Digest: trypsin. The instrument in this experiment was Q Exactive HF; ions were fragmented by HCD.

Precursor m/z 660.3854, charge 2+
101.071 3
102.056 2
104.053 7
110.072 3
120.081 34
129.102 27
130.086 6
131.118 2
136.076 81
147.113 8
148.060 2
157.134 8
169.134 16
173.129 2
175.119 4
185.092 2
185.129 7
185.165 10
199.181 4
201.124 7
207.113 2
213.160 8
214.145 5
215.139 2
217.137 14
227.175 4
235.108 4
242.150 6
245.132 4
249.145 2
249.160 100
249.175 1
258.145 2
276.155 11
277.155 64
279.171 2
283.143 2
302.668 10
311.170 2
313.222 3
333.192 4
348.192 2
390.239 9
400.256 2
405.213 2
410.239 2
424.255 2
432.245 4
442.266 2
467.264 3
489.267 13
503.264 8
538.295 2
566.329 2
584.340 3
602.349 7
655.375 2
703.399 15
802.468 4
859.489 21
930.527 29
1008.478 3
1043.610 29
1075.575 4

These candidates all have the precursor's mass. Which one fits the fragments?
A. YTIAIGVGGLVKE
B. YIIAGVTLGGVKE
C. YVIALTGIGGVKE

B
b and y ion matches: 3 for A, 12 for B and 5 for C.

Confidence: secure
Identified fragments:
- 249.16: a2
- 136.08: imm Y
- 277.16: b2
- 930.53: y10
- 1043.61: y11
- 859.49: y9
- 703.40: y7
- 489.27: y5
- 276.16: y2
- 390.24: b3
- 157.13: IA-CO internal
- 185.13: IA internal
- 201.12: VT internal
- 602.35: y6
- 242.15: IAG internal
- 227.18: II internal
- 802.47: y8
- 199.18: II-CO internal
- 432.25: y4
- 584.34: y6-H2O
- 173.13: VT-CO internal
- 102.06: imm E
- 148.06: y1
- 215.14: TL internal
- 258.15: y2-H2O